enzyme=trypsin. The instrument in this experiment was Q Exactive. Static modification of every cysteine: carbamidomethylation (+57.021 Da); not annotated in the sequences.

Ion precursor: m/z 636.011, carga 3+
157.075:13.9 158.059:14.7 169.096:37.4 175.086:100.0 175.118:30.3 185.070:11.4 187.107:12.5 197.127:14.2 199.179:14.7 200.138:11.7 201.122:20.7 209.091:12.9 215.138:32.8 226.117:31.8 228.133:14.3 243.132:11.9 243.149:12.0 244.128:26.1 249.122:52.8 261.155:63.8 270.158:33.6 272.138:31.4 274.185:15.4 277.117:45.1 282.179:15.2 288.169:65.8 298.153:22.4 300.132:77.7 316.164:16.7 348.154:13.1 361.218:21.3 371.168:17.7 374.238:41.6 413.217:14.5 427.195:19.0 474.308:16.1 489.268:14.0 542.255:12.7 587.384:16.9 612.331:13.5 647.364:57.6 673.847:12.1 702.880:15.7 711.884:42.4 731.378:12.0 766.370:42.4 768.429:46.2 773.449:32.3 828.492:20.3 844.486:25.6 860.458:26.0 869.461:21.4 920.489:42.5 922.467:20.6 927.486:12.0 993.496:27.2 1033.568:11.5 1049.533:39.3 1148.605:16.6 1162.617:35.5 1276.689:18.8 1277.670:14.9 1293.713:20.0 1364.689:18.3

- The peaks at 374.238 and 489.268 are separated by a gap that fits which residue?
  The gap equals 115.030 and corresponds to aspartate (D), which has a residue mass of 115.027.

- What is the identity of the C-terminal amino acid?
  Lysine (K).

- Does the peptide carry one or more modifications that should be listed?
  Yes, list oxidation on W3.

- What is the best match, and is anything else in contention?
  1. APW(+15.99)IEPLRGPNGLDLNK	good

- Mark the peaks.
  b2 at 169.10 | y2-NH3 at 244.13 | y2 at 261.16 | b3 at 371.17 | y3 at 374.24 | PW(+15.99)I internal at 413.22 | y4 at 489.27 | PW(+15.99)IE internal at 542.26 | y16+++ at 612.33 | y12++ at 647.36 | y13-H2O++ at 702.88 | y13++ at 711.88 | y14++ at 768.43 | y15-H2O++ at 860.46 | y15++ at 869.46 | y9 at 927.49 | y12-NH3 at 1276.69 | y12 at 1293.71